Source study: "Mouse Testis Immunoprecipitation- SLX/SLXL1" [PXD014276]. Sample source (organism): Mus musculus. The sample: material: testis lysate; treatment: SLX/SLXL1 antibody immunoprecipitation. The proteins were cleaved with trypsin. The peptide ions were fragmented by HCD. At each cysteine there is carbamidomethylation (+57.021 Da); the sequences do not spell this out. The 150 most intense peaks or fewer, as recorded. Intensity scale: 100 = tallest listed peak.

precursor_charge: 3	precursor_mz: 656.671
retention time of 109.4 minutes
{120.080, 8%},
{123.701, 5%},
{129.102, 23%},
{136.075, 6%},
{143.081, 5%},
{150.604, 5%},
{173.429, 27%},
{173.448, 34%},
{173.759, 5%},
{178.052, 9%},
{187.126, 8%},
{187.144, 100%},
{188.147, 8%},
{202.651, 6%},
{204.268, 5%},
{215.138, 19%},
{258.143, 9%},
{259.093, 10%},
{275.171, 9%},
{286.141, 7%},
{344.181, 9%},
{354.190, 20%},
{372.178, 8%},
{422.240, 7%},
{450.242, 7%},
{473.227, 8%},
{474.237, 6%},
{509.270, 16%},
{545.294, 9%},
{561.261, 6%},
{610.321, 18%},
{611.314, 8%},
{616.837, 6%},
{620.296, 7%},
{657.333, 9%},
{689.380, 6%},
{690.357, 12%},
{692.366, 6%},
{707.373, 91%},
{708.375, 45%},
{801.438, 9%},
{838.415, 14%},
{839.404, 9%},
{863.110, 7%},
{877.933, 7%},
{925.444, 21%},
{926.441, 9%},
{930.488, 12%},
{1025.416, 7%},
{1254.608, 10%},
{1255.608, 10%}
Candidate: TLEELKSELSMPTSFQK, probability 0.99
Formula: C86H142N20O30S
Calculated mass: 1966.9921 Da
Matched intensity: 69%
Cleavages seen: 13 of 16
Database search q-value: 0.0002
Source protein: Pericentrin (Pcnt, P48725)
Protein positions: 2580-2596
Precursor neutral mass: 1966.991 Da
Order not shown by the fragments: T1-L2, L5-K6, Q16-K17
Ion assignments: 275.171 = y2, 422.240 = y3, 509.270 = y4, 610.321 = y5, 707.373 = y6, 354.190 = y6²⁺, 838.415 = y7, 925.444 = y8, 1254.608 = y11, 215.138 = b2, 344.181 = b3, 473.227 = b4, 801.438 = b7, 930.488 = b8, 129.102 = y1-H2O, 258.143 = y2-NH3, 187.144 = a2, 259.093 = EE internal, 286.141 = PTS internal, 372.178 = LEE internal, 120.080 = immonium F, 188.147 = a2 13C, 708.375 = y6 13C, 926.441 = y8 13C, 1255.608 = y11 13C